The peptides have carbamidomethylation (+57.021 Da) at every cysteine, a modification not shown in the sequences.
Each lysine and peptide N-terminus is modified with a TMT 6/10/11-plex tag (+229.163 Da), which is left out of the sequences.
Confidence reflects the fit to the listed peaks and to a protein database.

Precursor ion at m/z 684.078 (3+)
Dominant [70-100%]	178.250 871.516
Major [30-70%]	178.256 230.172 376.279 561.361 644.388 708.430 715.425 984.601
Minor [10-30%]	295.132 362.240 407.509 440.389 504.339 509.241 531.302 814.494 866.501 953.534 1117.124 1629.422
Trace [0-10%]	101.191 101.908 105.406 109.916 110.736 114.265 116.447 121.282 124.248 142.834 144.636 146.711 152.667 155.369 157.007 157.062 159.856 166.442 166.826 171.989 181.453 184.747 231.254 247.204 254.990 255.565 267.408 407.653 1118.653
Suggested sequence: TAELAVGLISSAFGQK
How sure: 99%
Chemical formula: C87[13C]8H158N20[15N]2O27; Calculated mass: 2049.1876 Da; Matched intensity: 53%; Backbone bonds with an ion: 12 of 15; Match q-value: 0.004; Organism: Desulfitobacterium hafniense; Measured neutral mass: 2049.212 Da
Peak labels:
230.172 tag ion
376.279 y(1)
504.339 y(2)
531.302 b(3)
561.361 y(3)
644.388 b(4)
708.430 y(4)
715.425 b(5)
814.494 b(6)
866.501 y(6)
871.516 b(7)
953.534 y(7)
984.601 b(8)

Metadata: Sample source (organism): Desulfitobacterium hafniense DCB-2. The sample: strain: DCB-2; material: cells; extract: OFF-Gel peptide fraction; fraction: 07. The proteins were cleaved with trypsin. Acquired on Orbitrap Fusion Lumos with HCD.